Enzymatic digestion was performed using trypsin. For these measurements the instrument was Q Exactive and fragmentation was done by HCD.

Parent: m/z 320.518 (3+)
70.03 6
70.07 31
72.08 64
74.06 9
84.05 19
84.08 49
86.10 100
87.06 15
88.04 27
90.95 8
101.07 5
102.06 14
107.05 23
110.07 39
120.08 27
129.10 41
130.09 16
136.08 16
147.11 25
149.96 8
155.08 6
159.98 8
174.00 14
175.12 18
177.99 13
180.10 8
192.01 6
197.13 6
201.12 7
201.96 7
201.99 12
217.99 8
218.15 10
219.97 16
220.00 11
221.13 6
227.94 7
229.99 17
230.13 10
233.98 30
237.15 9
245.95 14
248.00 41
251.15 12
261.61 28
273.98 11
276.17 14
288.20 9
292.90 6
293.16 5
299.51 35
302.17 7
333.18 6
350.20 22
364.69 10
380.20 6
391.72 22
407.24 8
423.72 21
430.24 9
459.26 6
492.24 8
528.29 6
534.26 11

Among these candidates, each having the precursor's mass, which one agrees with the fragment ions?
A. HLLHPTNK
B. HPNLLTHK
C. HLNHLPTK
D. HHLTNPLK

A - HLLHPTNK.

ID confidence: fairly confident
Fragment assignments:
L/I immonium: 86.10
K-NH3 immonium: 84.08
y1-H2O: 129.10
H immonium: 110.07
P immonium: 70.07
y1: 147.11
b6^2+: 350.20
y1-NH3: 130.09
N immonium: 87.06
b2: 251.15
y4^2+: 230.13
y1^2+: 74.06
y4-H2O^2+: 221.13
y4: 459.26